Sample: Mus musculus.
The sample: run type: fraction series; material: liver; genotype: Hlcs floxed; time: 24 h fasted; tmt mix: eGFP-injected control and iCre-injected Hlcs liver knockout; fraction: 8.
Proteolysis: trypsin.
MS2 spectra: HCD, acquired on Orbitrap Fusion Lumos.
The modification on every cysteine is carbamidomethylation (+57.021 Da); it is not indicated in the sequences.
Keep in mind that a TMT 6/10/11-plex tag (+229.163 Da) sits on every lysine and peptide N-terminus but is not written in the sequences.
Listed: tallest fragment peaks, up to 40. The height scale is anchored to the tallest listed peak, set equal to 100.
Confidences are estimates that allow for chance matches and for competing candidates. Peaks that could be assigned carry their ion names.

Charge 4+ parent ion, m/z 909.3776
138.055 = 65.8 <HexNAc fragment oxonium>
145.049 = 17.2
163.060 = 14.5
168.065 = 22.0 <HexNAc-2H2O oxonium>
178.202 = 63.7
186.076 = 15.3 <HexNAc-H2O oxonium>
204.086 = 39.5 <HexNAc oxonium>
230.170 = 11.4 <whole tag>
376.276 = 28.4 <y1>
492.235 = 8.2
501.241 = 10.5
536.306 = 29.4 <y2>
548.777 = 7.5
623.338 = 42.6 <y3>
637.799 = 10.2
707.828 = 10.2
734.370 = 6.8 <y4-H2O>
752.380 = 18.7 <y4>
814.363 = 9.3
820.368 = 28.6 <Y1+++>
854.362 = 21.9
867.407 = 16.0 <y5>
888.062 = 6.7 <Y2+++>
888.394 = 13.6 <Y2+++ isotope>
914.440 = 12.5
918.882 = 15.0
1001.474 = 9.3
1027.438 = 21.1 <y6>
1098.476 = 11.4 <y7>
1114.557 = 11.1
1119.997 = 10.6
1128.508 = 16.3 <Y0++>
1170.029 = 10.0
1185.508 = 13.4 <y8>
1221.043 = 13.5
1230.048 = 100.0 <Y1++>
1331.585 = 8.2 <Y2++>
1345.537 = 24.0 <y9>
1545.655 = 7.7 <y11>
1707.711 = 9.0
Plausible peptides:
- N[+1378.4757]ETHSICSACDESCK 90%
Mods: an N-glycan of composition HexNAc2Hex6 on N1; Precursor error: +0.9 ppm; Backbone bonds with an ion: 10 of 14; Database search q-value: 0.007; Protein: Protein disulfide isomerase Creld2 (Creld2, Q9CYA0); Position in protein: 188-202; Precursor neutral mass: 3633.481 Da; Order taken from the database: N1-H4, S5-I6